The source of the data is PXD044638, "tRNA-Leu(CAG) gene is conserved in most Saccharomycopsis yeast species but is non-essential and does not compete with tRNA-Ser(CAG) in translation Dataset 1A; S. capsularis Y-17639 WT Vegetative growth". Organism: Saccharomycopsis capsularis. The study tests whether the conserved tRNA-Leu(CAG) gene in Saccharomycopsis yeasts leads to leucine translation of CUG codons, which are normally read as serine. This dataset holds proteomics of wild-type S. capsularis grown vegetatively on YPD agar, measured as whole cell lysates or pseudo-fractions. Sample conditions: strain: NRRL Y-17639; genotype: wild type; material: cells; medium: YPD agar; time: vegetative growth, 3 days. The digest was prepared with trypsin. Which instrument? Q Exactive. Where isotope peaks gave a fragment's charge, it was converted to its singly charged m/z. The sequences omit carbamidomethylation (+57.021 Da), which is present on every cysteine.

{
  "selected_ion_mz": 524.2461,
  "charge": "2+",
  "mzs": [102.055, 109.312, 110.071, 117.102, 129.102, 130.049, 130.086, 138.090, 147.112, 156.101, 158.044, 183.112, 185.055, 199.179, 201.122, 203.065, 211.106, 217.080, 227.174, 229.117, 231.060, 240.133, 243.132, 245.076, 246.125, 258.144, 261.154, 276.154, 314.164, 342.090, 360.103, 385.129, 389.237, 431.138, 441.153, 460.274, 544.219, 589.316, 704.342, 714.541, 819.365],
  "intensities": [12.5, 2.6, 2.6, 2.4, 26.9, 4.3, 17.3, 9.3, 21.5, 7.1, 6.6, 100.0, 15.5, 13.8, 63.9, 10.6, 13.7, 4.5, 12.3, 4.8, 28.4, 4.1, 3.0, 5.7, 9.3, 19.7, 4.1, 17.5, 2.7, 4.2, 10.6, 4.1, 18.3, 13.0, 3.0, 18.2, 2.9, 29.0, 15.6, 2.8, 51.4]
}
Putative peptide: EVDDEALEK (almost certain, 99%)
Modifications: none
Calculated mass: 1046.4768 Da
Explained intensity: 66%
Protein match: Beta-lactoglobulin (LGB, P02754)
Peptide ends: one end was not made by the enzyme
Order taken from the database: E1-V2
Fragment ions: y1 (147.11), y2 (276.15), y3 (389.24), y4 (460.27), y5 (589.32), y6 (704.34), y7 (819.37), b2 (229.12), y1-18 (129.10), y1-17 (130.09), y2-18 (258.14), b2-18 (211.11), a1 (102.06), a2 (201.12), int(DD-28) (203.07), int(DE-28) (217.08), int(DD) (231.06), int(LE) (243.13), int(DE) (245.08), int(DDE-18) (342.09), int(DDE) (360.10), int(DDEA) (431.14)